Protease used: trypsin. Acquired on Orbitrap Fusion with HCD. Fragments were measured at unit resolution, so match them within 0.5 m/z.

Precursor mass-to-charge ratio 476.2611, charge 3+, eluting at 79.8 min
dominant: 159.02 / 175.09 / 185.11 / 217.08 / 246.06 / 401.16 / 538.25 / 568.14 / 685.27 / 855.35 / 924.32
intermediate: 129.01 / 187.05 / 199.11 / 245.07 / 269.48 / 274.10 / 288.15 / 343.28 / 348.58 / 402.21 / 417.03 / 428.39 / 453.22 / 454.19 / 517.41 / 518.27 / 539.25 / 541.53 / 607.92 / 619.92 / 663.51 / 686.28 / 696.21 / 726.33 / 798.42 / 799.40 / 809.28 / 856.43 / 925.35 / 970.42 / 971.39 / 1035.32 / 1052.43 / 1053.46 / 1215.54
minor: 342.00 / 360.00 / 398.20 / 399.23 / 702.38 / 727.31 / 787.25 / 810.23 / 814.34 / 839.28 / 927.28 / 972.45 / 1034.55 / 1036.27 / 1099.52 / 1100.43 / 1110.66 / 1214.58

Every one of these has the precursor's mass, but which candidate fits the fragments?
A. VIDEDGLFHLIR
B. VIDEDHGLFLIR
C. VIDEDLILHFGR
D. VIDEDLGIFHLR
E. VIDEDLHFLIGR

VIDEDGLFHLIR, candidate A. b and y ions matched: 14 for A, 10 for B, 9 for C, 10 for D and 9 for E.

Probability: 0.99
Peak assignments:
175.09: y1+
185.11: a2+
269.48: y4++
288.15: y2+
343.28: y5++
401.16: y3+
402.21: y3+ isotope
428.39: y7++
538.25: y4+
539.25: y4+ isotope
607.92: y10++
685.27: y5+
686.28: y5+ isotope
798.42: y6+
855.35: y7+
856.43: y7+ isotope
970.42: y8+
1099.52: y9+
1100.43: y9+ isotope
1214.58: y10+